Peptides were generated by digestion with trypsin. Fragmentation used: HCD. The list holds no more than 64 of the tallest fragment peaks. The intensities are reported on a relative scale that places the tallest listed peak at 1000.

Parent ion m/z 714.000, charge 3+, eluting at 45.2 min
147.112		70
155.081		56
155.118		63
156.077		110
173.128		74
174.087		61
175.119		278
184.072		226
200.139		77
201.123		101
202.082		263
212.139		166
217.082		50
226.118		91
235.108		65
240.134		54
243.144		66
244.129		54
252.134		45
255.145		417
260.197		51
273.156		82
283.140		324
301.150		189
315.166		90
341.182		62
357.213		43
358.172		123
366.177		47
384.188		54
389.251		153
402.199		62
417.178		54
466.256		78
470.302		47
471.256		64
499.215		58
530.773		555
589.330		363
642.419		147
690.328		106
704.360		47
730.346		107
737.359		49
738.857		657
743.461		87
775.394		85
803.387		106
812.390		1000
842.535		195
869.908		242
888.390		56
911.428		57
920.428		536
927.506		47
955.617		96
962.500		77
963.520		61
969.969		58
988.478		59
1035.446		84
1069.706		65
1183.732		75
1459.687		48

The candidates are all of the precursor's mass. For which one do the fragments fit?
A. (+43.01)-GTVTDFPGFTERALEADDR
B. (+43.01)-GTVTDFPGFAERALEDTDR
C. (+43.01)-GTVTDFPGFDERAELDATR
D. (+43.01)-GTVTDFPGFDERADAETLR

Choice D, (+43.01)-GTVTDFPGFDERADAETLR. b and y ions that find a matching peak: 10 for A, 10 for B, 14 for C and 16 for D.

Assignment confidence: confident, 99%
Peak annotations: 175.119 [y1] | 389.251 [y3] | 589.330 [y5] | 704.360 [y6] | 775.394 [y7] | 466.256 [y8++] | 530.773 [y9++] | 690.328 [y12++] | 738.857 [y13++] | 812.390 [y14++] | 869.908 [y15++] | 920.428 [y16++] | 969.969 [y17++] | 202.082 [b2] | 301.150 [b3] | 402.199 [b4] | 1459.687 [y13-NH3] | 730.346 [y13-NH3++] | 803.387 [y14-H2O++] | 911.428 [y16-H2O++] | 184.072 [b2-H2O] | 283.140 [b3-H2O] | 384.188 [b4-H2O] | 499.215 [b5-H2O] | 174.087 [a2] | 273.156 [a3] | 155.081 [internal-PG] | 173.128 [internal-TV-CO] | 201.123 [internal-TV] | 217.082 [internal-TD] | 417.178 [internal-DFPG]